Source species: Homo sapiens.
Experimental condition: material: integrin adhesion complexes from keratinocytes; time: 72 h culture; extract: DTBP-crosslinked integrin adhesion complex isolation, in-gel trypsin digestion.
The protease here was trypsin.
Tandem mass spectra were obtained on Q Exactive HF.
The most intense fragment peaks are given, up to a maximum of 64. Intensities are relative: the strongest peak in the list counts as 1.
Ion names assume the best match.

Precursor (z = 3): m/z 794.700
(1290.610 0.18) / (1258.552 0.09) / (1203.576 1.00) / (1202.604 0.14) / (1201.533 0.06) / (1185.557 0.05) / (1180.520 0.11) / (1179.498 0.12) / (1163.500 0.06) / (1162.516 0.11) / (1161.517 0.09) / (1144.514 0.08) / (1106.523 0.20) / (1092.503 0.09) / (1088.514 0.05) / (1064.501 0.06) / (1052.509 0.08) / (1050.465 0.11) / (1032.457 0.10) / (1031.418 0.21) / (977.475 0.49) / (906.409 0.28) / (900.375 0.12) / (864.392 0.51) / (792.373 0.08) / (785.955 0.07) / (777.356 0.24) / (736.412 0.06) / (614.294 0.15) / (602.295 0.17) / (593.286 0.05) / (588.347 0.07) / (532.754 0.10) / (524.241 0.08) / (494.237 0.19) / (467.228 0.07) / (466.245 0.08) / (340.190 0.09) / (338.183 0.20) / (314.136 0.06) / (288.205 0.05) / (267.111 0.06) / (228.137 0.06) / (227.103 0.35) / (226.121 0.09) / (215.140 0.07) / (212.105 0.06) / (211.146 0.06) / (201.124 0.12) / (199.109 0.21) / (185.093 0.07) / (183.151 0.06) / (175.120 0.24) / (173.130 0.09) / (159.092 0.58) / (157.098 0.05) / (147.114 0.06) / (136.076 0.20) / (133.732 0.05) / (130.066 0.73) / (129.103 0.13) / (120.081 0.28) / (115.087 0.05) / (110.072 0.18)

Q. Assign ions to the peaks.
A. 110.072: imm. H; 120.081: imm. F; 136.076: imm. Y; 157.098: int. PS-CO; 159.092: imm. W; 173.130: int. LS-CO; 175.120: y1; 185.093: int. PS; 199.109: int. PQ(deam)-CO; 201.124: int. LS; 227.103: int. PQ(deam); 228.137: b2; 267.111: int. EH; 314.136: int. SPQ(deam); 338.183: y2; 340.190: int. PQ(deam)L; 466.245: a4; 467.228: y3; 494.237: b4; 593.286: y9-H2O(2+); 602.295: y9(2+); 614.294: y4; 777.356: y5; 792.373: b7; 864.392: y6; 906.409: b8; 977.475: y7; 1064.501: a9; 1088.514: y8-H2O; 1092.503: b9; 1106.523: y8; 1161.517: b10-H2O; 1162.516: b10-NH3; 1179.498: b10; 1185.557: y9-H2O; 1203.576: y9; 1258.552: b11-H2O; 1290.610: y10

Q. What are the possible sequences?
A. {"LNEHPSNNWSPQ(deam)LSYFEYR": "99%"}

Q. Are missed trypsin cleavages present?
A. No site was missed.